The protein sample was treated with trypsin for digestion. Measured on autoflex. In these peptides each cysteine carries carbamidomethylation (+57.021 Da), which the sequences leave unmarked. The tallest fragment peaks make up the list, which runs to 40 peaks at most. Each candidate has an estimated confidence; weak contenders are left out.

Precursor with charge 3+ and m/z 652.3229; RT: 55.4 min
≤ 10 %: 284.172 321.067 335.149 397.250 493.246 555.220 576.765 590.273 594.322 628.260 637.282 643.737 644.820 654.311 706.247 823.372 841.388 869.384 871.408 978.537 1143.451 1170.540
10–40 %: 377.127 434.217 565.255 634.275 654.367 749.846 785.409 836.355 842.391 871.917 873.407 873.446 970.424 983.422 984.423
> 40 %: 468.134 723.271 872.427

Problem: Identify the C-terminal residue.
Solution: Lysine, written K.

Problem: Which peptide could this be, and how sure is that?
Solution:
1. TLELHSCEISMAWLHK | 0.99

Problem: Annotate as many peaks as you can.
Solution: 284.172 [y2], 397.250 [y3], 576.765 [b10-H2O²⁺], 594.322 [b5], 654.367 [y5], 749.846 [y12²⁺], 785.409 [y6], 823.372 [b7-H2O], 841.388 [b7], 970.424 [b8], 1170.540 [b10]